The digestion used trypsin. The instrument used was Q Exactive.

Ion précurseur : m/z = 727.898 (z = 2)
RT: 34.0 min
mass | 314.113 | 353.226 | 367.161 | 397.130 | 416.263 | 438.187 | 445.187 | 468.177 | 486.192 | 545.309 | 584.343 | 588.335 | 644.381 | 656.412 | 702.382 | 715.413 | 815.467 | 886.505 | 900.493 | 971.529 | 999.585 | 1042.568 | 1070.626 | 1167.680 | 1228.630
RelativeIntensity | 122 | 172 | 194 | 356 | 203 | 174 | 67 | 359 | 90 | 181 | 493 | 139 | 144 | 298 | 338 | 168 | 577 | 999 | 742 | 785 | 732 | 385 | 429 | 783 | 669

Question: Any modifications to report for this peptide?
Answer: No modifications to list.

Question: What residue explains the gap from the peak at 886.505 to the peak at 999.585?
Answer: Observed 113.080, residue mass 113.084, matched to leucine or isoleucine (L/I).

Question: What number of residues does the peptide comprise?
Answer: Its length is 14 residues.

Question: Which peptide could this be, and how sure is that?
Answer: ESAPALALNAQIEK
Est. probability: 99%

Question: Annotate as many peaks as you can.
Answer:
367.161  b4-H2O
584.343  y11++
588.335  y5
702.382  y6
815.467  y7
886.505  y8
999.585  y9
1070.626  y10
1167.680  y11

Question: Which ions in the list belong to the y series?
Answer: y5, y6, y7, y8, y9, y10 and y11.

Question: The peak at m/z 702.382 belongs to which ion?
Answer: The signal at m/z 702.382 is annotated y6: the last 6 residues (NAQIEK), charge 1+.

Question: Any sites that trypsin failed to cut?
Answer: None were missed.